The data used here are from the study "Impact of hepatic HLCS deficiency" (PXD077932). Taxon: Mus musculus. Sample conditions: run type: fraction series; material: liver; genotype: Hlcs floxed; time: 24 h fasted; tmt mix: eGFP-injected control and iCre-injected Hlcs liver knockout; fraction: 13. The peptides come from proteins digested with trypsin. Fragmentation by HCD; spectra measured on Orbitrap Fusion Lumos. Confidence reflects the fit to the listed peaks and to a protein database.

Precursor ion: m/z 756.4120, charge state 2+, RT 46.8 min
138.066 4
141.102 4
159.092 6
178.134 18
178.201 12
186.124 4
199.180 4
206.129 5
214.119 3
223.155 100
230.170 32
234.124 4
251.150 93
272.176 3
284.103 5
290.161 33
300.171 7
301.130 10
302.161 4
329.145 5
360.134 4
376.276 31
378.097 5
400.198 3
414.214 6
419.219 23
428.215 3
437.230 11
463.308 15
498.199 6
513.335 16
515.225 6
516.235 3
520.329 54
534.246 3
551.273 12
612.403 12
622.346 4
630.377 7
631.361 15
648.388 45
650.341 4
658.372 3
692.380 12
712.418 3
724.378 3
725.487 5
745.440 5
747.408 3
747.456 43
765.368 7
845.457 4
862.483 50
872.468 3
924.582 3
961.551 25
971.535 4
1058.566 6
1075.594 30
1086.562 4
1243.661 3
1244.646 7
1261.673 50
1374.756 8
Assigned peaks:
  376.276 y1
  463.308 y2
  520.329 y3
  648.388 y4
  747.456 y5
  862.483 y6
  961.551 y7
  1075.594 y8
  1261.673 y9
  1374.756 y10
  251.150 b2
  437.230 b3
  551.273 b4
  650.341 b5
  765.368 b6
  630.377 y4-H2O
  631.361 y4-NH3
  845.457 y6-NH3
  1058.566 y8-NH3
  1243.661 y9-H2O
  1244.646 y9-NH3
  419.219 b3-H2O
  534.246 b4-NH3
  223.155 a2
  622.346 a5
  747.408 prec-H2O++
  186.124 internal NV-CO
  214.119 internal NV
  272.176 internal LW-CO
  300.171 internal LW
  301.130 internal WN
  329.145 internal NVD
  400.198 internal WNV
  414.214 internal LWN
  428.215 internal NVDV
  515.225 internal WNVD
  159.092 imm. W
  230.170 whole tag
Shortlist:
  HLWNVDVQGSK[+229.1629] | 0.99
PTMs: a TMT 6/10/11-plex tag on K11
Monoisotopic mass: 1510.8095 Da
Precursor error: -0.0 ppm
Explained intensity: 80%
Cleavages seen: 10 of 10
Protein: Argininosuccinate lyase (Asl, Q91YI0)
Position in protein: 33-43
Taxon: Mus musculus
Precursor neutral mass: 1510.809 Da
Order not shown by the fragments: none